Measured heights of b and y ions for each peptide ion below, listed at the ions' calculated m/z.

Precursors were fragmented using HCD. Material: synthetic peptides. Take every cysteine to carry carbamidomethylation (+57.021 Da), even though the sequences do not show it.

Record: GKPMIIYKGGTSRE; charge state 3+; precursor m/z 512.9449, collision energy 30
mz=148.060 int=23 [y1]
mz=186.124 int=241 [b2]
mz=275.135 int=3 [y5(2+)]
mz=283.176 int=5 [b3]
mz=367.693 int=29 [y7(2+)]
mz=391.194 int=8 [y3]
mz=449.225 int=33 [y8(2+)]
mz=492.241 int=15 [y4]
mz=505.767 int=55 [y9(2+)]
mz=527.301 int=8 [b5]
mz=549.263 int=33 [y5]
mz=562.309 int=156 [y10(2+)]
mz=606.284 int=244 [y6]
mz=627.829 int=110 [y11(2+)]
mz=640.385 int=11 [b6]
mz=676.356 int=999 [y12(2+)]
mz=734.379 int=88 [y7]
mz=803.448 int=11 [b7]
mz=897.442 int=104 [y8]
mz=1010.527 int=63 [y9]
mz=1123.611 int=28 [y10]
mz=1254.651 int=5 [y11]

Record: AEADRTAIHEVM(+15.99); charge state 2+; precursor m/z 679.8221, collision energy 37
mz=166.053 int=320 [y1]
mz=201.087 int=75 [b2]
mz=265.122 int=148 [y2]
mz=272.124 int=8 [b3]
mz=358.172 int=17 [b7(2+)]
mz=358.176 int=17 [y6(2+)]
mz=387.151 int=7 [b4]
mz=394.164 int=7 [y3]
mz=414.714 int=8 [b8(2+)]
mz=483.244 int=434 [b9(2+)]
mz=531.223 int=62 [y4]
mz=543.252 int=40 [b5]
mz=544.264 int=8 [y9(2+)]
mz=547.765 int=442 [b10(2+)]
mz=597.299 int=50 [b11(2+)]
mz=644.300 int=30 [b6]
mz=644.304 int=30 [y11(2+)]
mz=644.307 int=30 [y5]
mz=715.337 int=230 [b7]
mz=715.344 int=230 [y6]
mz=828.421 int=999 [b8]
mz=965.480 int=166 [b9]
mz=1094.522 int=90 [b10]

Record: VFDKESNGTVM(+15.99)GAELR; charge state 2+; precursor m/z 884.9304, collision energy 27
mz=175.119 int=239 [y1]
mz=247.144 int=103 [b2]
mz=288.203 int=406 [y2]
mz=362.171 int=170 [b3]
mz=417.246 int=170 [y3]
mz=490.266 int=244 [b4]
mz=545.304 int=260 [y5]
mz=619.309 int=472 [b5]
mz=692.340 int=275 [y6]
mz=704.348 int=729 [y13(2+)]
mz=706.341 int=264 [b6]
mz=761.862 int=668 [y14(2+)]
mz=791.408 int=225 [y7]
mz=820.384 int=269 [b7]
mz=835.396 int=438 [y15(2+)]
mz=877.405 int=145 [b8]
mz=892.456 int=131 [y8]
mz=949.477 int=551 [y9]
mz=978.453 int=84 [b9]
mz=1063.520 int=324 [y10]
mz=1077.521 int=127 [b10]
mz=1150.552 int=999 [y11]
mz=1224.557 int=52 [b11]
mz=1279.595 int=667 [y12]
mz=1481.658 int=106 [b14]
mz=1522.717 int=136 [y14]
mz=1594.742 int=82 [b15]

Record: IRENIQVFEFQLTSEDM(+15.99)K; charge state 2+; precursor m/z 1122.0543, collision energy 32
mz=147.113 int=181 [y1]
mz=270.192 int=85 [b2]
mz=294.148 int=999 [y2]
mz=399.235 int=61 [b3]
mz=409.175 int=295 [y3]
mz=513.278 int=152 [b4]
mz=538.218 int=125 [y4]
mz=565.304 int=74 [b9(2+)]
mz=625.250 int=325 [y5]
mz=626.362 int=186 [b5]
mz=638.838 int=51 [b10(2+)]
mz=702.867 int=71 [b11(2+)]
mz=726.297 int=269 [y6]
mz=754.421 int=426 [b6]
mz=759.409 int=89 [b12(2+)]
mz=839.382 int=160 [y7]
mz=853.489 int=661 [b7]
mz=967.440 int=96 [y8]
mz=1000.557 int=461 [b8]
mz=1114.509 int=199 [y9]
mz=1129.600 int=719 [b9]
mz=1243.551 int=72 [y10]
mz=1276.668 int=283 [b10]
mz=1390.620 int=68 [y11]
mz=1404.727 int=452 [b11]
mz=1517.811 int=350 [b12]
mz=1618.859 int=209 [b13]
mz=1834.933 int=163 [b15]
mz=1949.960 int=395 [b16]

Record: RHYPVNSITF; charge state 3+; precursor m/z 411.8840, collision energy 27
mz=166.086 int=999 [y1]
mz=229.119 int=45 [b3(2+)]
mz=267.134 int=304 [y2]
mz=277.645 int=39 [b4(2+)]
mz=294.167 int=106 [b2]
mz=327.180 int=102 [b5(2+)]
mz=384.201 int=323 [b6(2+)]
mz=427.717 int=394 [b7(2+)]
mz=457.231 int=240 [b3]
mz=539.272 int=25 [y9(2+)]
mz=653.352 int=153 [b5]
mz=767.395 int=112 [b6]
mz=854.427 int=258 [b7]
mz=967.511 int=32 [b8]

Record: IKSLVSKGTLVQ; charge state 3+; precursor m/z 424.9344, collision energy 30
mz=147.076 int=999 [y1]
mz=242.186 int=152 [b2]
mz=246.145 int=81 [y2]
mz=329.218 int=60 [b3]
mz=442.302 int=35 [b4]
mz=457.787 int=54 [b9(2+)]
mz=514.329 int=92 [b10(2+)]
mz=541.371 int=105 [b5]
mz=563.863 int=16 [b11(2+)]
mz=628.403 int=26 [b6]
mz=732.425 int=22 [y7]
mz=756.498 int=29 [b7]
mz=813.519 int=15 [b8]
mz=914.567 int=73 [b9]
mz=1027.651 int=77 [b10]

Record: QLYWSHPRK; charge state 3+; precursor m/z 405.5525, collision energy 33
mz=147.113 int=288 [y1]
mz=242.150 int=34 [b2]
mz=269.166 int=158 [y4(2+)]
mz=303.214 int=39 [y2]
mz=312.682 int=173 [y5(2+)]
mz=400.267 int=999 [y3]
mz=405.213 int=91 [b3]
mz=405.722 int=226 [y6(2+)]
mz=487.254 int=89 [y7(2+)]
mz=537.326 int=258 [y4]
mz=624.358 int=741 [y5]
mz=810.437 int=166 [y6]

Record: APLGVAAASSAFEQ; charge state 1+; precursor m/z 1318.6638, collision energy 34
mz=147.076 int=134 [y1]
mz=169.097 int=119 [b2]
mz=276.119 int=86 [y2]
mz=282.181 int=141 [b3]
mz=339.203 int=404 [b4]
mz=423.187 int=120 [y3]
mz=438.271 int=999 [b5]
mz=509.308 int=877 [b6]
mz=580.345 int=700 [b7]
mz=651.382 int=347 [b8]
mz=738.414 int=81 [b9]
mz=825.446 int=82 [b10]
mz=896.484 int=59 [b11]
mz=1043.552 int=41 [b12]

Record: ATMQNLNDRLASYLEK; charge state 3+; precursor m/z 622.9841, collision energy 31
mz=147.113 int=139 [y1]
mz=173.092 int=269 [b2]
mz=276.155 int=129 [y2]
mz=389.239 int=64 [y3]
mz=432.191 int=12 [b4]
mz=490.282 int=59 [y8(2+)]
mz=546.234 int=6 [b5]
mz=547.796 int=46 [y9(2+)]
mz=552.303 int=30 [y4]
mz=579.290 int=23 [b10(2+)]
mz=604.817 int=199 [y10(2+)]
mz=639.335 int=64 [y5]
mz=661.359 int=210 [y11(2+)]
mz=710.372 int=74 [y6]
mz=718.381 int=897 [y12(2+)]
mz=782.410 int=955 [y13(2+)]
mz=823.456 int=9 [y7]
mz=847.930 int=999 [y14(2+)]
mz=898.454 int=87 [y15(2+)]
mz=979.557 int=27 [y8]
mz=1208.627 int=10 [y10]
mz=1321.711 int=8 [y11]

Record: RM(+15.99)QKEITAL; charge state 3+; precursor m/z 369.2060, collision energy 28
mz=132.102 int=999 [y1]
mz=203.139 int=175 [y2]
mz=345.174 int=254 [b5(2+)]
mz=401.716 int=167 [b6(2+)]
mz=432.202 int=185 [b3]
mz=452.239 int=69 [b7(2+)]
mz=487.758 int=90 [b8(2+)]
mz=560.297 int=130 [b4]
mz=689.340 int=209 [b5]
mz=802.424 int=46 [b6]